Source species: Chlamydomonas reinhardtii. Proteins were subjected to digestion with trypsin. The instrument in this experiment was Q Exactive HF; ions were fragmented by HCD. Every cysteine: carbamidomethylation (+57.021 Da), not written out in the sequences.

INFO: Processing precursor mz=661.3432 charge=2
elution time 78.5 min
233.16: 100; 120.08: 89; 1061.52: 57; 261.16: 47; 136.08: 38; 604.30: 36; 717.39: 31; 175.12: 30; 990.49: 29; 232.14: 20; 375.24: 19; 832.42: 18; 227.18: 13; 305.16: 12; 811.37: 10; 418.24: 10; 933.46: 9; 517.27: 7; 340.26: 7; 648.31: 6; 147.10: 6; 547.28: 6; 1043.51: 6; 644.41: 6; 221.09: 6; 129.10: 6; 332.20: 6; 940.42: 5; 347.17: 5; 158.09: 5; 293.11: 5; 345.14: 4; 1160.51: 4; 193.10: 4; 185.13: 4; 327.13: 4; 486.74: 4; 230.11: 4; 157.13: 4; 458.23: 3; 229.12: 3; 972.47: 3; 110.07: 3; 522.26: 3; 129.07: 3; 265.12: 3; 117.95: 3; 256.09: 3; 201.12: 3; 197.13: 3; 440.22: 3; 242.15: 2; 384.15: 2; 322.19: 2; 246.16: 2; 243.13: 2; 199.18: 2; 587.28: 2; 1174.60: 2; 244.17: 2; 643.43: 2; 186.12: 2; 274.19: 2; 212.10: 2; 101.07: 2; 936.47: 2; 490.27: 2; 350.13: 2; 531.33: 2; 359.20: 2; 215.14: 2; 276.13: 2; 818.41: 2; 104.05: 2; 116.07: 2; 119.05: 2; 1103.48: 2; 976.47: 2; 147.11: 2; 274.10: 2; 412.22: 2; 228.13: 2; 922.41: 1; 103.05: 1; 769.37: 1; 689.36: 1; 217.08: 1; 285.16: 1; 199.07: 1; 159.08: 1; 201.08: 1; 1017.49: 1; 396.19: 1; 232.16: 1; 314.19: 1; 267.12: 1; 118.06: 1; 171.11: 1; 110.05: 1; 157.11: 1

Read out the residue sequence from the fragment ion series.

The uncharged mass of the precursor at m/z 661.3432 (2+) is 1320.672 Da.

Beginning at water plus a proton (19.018), read the y ions from the C-terminus:
y1 175.12: +156.10 = R
y2 274.19: +99.07 = V
y3 375.24: +101.05 = T
y5 547.28: +172.04 = a gap that could be D + G
y6 604.30: +57.02 = G
y7 717.39: +113.09 = L/I
y9 933.46: +216.07 = a gap that could be D + T, or E + S
y10 990.49: +57.03 = G
y11 1061.52: +71.03 = A
y12 1174.60: +113.08 = L/I
From the final y ion to the full peptide (MH+): 147.08 = F

From the N-terminus, the b series, with one proton (1.007) as its origin:
b2 261.16: +260.15 = a gap that could be F + L/I
b3 332.20: +71.04 = A
b5 490.27: +158.07 = a gap that could be A + S, or G + T
b? 832.42: +342.15 = residues not identified by this step

Joining the ladders at b 490.27 and y 933.46: 101.04 = T
Joining the ladders at b 490.27 and y 717.39: 115.03 = D
Joining the ladders at b 832.42 and y 547.28: 57.01 = G
Joining the ladders at b 832.42 and y 375.24: 115.03 = D

FLAGTDLGGDTVR matches; calculated mass 1320.667 Da. Caveat: nothing in these steps tells L from I.

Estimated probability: 99%
What each peak is:
y1	175.12
y2	274.19
y3	375.24
y5	547.28
y6	604.30
y7	717.39
y7++	359.20
y9	933.46
y10	990.49
y11	1061.52
y12	1174.60
b2	261.16
b3	332.20
b5	490.27
b9	832.42
y1-H2O	157.11
y1-NH3	158.09
y9-H2O++	458.23
y10-H2O	972.47
y10-H2O++	486.74
y11-H2O	1043.51
y11-H2O++	522.26
b3-H2O	314.19
b6-H2O	587.28
a2	233.16
int AG-CO	101.07
int AG	129.07
int LA-CO	157.13
int GT	159.08
int LG	171.11
int LA	185.13
int TD-H2O	199.07
int TV	201.12
int AGT-H2O	212.10
int TD	217.08
int LGG	228.13
int DL	229.12
int AGT	230.11
int LAG	242.15
int GTD-H2O	256.09
int GTD	274.10
int AGTD	345.14
imm. F	120.08